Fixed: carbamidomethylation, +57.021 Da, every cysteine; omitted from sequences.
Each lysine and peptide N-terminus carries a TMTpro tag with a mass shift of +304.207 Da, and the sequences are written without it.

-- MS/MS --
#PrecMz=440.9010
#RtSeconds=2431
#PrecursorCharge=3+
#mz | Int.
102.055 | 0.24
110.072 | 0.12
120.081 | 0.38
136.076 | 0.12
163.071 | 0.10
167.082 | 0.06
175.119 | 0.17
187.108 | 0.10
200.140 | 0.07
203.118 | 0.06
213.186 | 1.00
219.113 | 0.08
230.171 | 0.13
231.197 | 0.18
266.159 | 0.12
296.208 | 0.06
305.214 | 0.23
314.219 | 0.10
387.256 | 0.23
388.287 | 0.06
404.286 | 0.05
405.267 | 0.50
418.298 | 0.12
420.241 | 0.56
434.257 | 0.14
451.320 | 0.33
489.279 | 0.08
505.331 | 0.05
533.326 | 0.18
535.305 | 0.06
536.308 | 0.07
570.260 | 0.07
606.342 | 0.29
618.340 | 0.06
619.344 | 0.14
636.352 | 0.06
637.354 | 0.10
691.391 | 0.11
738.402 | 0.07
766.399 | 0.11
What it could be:
1) LFADHEER | 0.90
Chemical formula: C52[13C]7H90N14[15N]2O18
Calculated mass: 1319.6795 Da
Precursor error: +1.3 ppm
Cleavages seen: 3 of 7
Measured neutral mass: 1319.681 Da
Residues whose order the peaks leave open: F2-D4, H5-E7
Marked peaks: 102.055: E immonium, 110.072: H immonium, 120.081: F immonium, 175.119: y1, 305.214: intact tag, 418.298: b1, 570.260: y4

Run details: Species: Arabidopsis thaliana. Conditions of this sample: material: seedlings; medium: MS solid medium. Protease for the digest: trypsin. Acquisition: HCD on Q Exactive HF.